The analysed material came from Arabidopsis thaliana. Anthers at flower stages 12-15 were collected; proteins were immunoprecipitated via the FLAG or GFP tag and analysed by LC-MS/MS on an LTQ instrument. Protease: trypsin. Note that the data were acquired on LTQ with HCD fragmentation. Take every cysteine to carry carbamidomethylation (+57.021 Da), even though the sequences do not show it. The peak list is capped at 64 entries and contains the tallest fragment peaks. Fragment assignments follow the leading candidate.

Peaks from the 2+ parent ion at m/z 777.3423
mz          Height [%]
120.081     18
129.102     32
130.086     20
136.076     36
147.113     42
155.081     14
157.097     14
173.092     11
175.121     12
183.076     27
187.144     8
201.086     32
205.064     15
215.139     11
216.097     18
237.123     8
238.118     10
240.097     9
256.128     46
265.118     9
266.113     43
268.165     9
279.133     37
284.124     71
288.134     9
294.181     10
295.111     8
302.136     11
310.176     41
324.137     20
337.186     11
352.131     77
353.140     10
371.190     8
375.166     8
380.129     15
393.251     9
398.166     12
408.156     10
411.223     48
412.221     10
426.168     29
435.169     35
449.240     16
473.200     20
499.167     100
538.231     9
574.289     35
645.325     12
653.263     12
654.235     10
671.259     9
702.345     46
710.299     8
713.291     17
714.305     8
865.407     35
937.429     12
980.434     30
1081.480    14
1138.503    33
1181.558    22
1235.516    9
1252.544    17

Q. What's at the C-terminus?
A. Lysine, written K.

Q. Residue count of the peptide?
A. 14 residues.

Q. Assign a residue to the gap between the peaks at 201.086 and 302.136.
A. Observed difference: 101.050. Matching residue: threonine (T). Residue mass: 101.048.

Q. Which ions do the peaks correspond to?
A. y1-H2O+ = 129.102 | y1-NH3+ = 130.086 | Y immonium = 136.076 | y1+ = 147.113 | a2+ = 173.092 | b2-H2O+ = 183.076 | b2+ = 201.086 | internal TN = 216.097 | internal YT-CO = 237.123 | internal YT = 265.118 | b3-H2O+ = 284.124 | b3+ = 302.136 | y2+ = 310.176 | b4-H2O+ = 398.166 | y3+ = 411.223 | b5+ = 473.200 | y4+ = 574.289 | y5+ = 645.325 | b7-H2O+ = 671.259 | y6+ = 702.345 | y7+ = 865.407 | y8+ = 980.434 | y9+ = 1081.480 | y10+ = 1138.503 | y11-NH3+ = 1235.516 | y11+ = 1252.544

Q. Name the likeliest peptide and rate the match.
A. [Acetyl]-GTTNGTDYGAYTYK [99%]

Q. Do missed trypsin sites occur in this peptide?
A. Missed cleavages: none.

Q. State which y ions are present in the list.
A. y1, y2, y3, y4, y5, y6, y7, y8, y9, y10 and y11.